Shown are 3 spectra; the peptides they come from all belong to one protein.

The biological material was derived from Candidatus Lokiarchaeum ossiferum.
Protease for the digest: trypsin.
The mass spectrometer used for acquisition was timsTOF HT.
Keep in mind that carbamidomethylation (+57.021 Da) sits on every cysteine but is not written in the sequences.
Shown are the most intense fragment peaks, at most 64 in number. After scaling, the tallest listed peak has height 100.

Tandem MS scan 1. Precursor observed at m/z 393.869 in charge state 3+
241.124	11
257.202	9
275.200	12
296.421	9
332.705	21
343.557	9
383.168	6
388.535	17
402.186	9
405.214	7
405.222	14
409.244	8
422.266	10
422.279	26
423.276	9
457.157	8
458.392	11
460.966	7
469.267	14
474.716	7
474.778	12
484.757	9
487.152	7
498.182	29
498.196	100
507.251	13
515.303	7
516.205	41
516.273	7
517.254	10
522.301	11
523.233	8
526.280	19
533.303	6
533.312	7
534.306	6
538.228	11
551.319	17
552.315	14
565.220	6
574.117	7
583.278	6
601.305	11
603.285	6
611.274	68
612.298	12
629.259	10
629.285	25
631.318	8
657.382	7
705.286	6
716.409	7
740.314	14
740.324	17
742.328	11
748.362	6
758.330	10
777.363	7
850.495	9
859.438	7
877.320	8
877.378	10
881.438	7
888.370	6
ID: EDRDLEFKK (confidence 0.90)
Ion assignments:
- 332.705: y5^2
- 383.168: b3-H2O
- 405.214: internal EFK
- 422.279: y3
- 498.196: b4-H2O
- 516.205: b4
- 517.254: b8^2
- 533.312: y4-H2O
- 551.319: y4
- 611.274: b5-H2O
- 629.285: b5
- 740.324: b6-H2O
- 758.330: b6
- 888.370: b7-NH3

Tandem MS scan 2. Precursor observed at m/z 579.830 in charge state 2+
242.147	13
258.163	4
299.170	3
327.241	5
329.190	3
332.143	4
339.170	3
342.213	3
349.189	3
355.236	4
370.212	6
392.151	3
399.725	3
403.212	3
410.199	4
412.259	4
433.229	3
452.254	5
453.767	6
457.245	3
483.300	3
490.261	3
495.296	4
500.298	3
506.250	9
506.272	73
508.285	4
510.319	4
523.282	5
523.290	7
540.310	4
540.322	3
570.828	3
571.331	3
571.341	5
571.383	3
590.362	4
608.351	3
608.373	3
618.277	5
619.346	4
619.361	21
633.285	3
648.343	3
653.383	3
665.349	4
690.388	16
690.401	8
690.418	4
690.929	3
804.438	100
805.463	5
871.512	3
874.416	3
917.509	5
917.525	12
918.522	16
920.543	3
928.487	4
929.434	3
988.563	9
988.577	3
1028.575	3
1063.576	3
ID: GIAINAIPFSR (confidence 0.99)
Ion assignments:
- 242.147: b3
- 299.170: internal AIN
- 327.241: a4
- 355.236: b4
- 370.212: internal AINA
- 412.259: internal IAIN
- 452.254: b5-NH3
- 506.272: y4
- 523.290: b6-NH3
- 540.310: b6
- 570.828: p-H2O^2
- 571.331: p-NH3^2
- 619.361: y5
- 690.388: y6
- 804.438: y7
- 917.525: y8
- 988.563: y9

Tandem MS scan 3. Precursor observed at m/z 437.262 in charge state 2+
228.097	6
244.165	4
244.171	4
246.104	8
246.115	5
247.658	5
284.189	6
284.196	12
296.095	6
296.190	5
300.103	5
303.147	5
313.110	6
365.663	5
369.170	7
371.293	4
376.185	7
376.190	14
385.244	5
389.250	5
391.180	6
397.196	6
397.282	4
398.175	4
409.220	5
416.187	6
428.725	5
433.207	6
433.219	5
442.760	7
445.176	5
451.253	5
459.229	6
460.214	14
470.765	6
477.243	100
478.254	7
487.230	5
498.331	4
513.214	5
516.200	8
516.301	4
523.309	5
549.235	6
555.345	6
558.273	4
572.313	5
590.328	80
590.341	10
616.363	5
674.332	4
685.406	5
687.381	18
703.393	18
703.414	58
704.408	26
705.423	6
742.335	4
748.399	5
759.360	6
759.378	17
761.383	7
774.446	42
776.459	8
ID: VAIITGSGR (confidence 0.99)
Ion assignments:
- 284.196: b3
- 376.190: y4
- 385.244: internal IITG
- 397.282: b4
- 459.229: y5-H2O
- 460.214: y5-NH3
- 477.243: y5
- 498.331: b5
- 555.345: b6
- 572.313: y6-H2O
- 590.328: y6
- 685.406: y7-H2O
- 703.414: y7
- 774.446: y8

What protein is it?
L-rhamnose 1-dehydrogenase (NADP(+)) (NEF87_002425, A0ABY6HRK1).

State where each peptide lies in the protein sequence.
VAIITGSGR (9-17), EDRDLEFKK (133-141), GIAINAIPFSR (215-225).

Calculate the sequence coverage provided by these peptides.
Sequence coverage: 29/263 residues, 11%.